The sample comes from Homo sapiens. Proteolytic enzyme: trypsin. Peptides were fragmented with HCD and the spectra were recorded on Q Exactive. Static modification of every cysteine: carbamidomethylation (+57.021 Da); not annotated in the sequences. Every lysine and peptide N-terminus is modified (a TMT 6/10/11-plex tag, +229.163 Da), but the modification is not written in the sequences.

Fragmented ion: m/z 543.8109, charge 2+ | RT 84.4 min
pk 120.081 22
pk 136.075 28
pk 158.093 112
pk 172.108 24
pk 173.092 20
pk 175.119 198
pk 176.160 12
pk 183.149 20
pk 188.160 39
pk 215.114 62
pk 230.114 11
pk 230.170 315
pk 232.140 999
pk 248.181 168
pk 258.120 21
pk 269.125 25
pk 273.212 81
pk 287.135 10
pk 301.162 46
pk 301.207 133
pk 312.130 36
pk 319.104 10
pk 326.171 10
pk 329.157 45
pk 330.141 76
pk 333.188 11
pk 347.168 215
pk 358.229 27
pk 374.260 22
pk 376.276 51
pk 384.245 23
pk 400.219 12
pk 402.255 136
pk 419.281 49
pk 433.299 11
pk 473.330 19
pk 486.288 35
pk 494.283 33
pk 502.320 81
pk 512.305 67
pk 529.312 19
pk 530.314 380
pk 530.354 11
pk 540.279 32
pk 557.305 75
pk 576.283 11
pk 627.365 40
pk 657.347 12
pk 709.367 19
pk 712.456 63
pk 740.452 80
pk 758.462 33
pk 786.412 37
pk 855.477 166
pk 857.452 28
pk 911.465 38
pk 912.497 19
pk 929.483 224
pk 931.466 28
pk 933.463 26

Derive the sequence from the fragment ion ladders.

The precursor, m/z 543.8109 with charge state 2+, has neutral mass 1085.607 Da.

Reading the y ions from the C-terminus, with water plus a proton (19.018) as the start:
y1 175.119: +156.101 = R
y2 232.140: +57.021 = G
y3 347.168: +115.028 = possibly D
y5 557.305: +210.137 = possibly L/I + P (order not shown)
y7 786.412: +229.107 = possibly Q + T (order not shown)
What remains between the final y ion and the whole peptide (MH+)? 300.20 = A with the terminal +229.16

b ladder from the N-terminus, baseline proton = 1.007:
b1 301.207: +300.200 = A with the terminal +229.16
b2 402.255: +101.048 = T
b3 530.314: +128.059 = Q
b4 627.365: +97.051 = P
b5 740.452: +113.087 = L/I
b6 855.477: +115.025 = possibly D
b7 912.497: +57.020 = G
From the final b ion to the whole peptide (MH+ minus water): 156.11 = R

Result: ATQPL[115.025]GR, incomplete where a mass is shown. Any L could be I.

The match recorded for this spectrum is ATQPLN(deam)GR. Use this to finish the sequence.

N(deam) accounts for the 115.025 gap (calc. 115.027).
The whole peptide comes to 1085.603 Da, against 1085.607 measured.

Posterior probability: 99%
Peak identities: y1 175.119, y2 232.140, y3 347.168, y5 557.305, y7 786.412, b1 301.207, b2 402.255, b3 530.314, b4 627.365, b5 740.452, b6 855.477, b7 912.497, y1-NH3 158.093, y2-NH3 215.114, y3-H2O 329.157, y3-NH3 330.141, y5-NH3 540.279, b2-H2O 384.245, b3-H2O 512.305, a1 273.212, a2 374.260, a3 502.320, a5 712.456, int(TQ) 230.114, int(PLN(deam)) 326.171, cleaved tag 230.170